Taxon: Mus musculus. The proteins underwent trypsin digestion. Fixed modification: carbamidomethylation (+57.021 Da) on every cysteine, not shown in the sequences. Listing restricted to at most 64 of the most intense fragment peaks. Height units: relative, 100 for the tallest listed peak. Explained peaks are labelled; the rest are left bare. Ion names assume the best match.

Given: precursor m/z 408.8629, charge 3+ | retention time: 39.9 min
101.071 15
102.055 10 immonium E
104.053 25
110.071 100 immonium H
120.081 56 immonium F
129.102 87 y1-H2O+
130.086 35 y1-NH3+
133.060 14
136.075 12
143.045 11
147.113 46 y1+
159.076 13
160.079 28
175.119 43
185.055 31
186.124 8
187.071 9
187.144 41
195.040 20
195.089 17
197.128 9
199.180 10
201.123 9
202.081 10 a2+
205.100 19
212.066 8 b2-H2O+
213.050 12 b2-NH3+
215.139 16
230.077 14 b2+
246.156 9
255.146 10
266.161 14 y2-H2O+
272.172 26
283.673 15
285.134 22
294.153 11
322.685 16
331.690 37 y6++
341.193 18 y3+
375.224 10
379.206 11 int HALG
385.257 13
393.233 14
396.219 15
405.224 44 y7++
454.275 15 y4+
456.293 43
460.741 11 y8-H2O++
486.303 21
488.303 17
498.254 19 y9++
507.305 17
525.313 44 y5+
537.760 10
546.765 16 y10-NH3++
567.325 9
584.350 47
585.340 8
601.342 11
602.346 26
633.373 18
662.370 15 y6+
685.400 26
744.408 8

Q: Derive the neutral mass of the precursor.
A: Multiplying (m/z − 1.00728) by 3 gives a neutral mass of 1223.567 Da.

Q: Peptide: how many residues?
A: Its length is 11 residues.

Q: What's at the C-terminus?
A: K = lysine.

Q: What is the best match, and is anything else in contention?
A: DNGEFHALGHK
Assignment confidence: 0.99
Likely also present: MTQALPR, charge 2, m/z 408.72; its peaks: 175.119 [y1+], 272.172 [y2+], 385.257 [y3+], 456.293 [y4+], 584.350 [y5+], 685.400 [y6+]